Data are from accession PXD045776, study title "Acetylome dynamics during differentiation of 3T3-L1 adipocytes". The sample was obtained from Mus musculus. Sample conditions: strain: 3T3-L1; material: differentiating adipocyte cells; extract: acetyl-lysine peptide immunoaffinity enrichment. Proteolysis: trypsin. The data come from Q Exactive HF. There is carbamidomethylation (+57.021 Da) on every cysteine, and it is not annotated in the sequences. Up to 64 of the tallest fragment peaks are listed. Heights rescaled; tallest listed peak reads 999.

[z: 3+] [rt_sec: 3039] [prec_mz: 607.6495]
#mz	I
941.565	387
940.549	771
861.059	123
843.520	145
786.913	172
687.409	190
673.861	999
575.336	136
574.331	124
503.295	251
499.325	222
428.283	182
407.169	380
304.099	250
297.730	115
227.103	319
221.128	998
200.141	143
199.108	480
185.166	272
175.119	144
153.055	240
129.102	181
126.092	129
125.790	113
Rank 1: TFPEPGDHPGVLATGK(ac)R, probability 0.99
Calculated mass: 1819.9217 Da; Source protein: Uridine-cytidine kinase 1 (Uck1, P52623); Residues: 251-267; Measured neutral mass: 1819.927 Da
Assignments:
* 673.86 = y(13)++
* 221.13 = a(2)
* 940.55 = y(9)
* 199.11 = internal PE-CO
* 407.17 = internal PGDH
* 227.10 = internal PE
* 503.30 = y(4)
* 687.41 = y(6)
* 786.91 = y(15)++
* 843.52 = y(8)
* 175.12 = y(1)
* 126.09 = K(ac)-NH3 immonium
* 574.33 = y(5)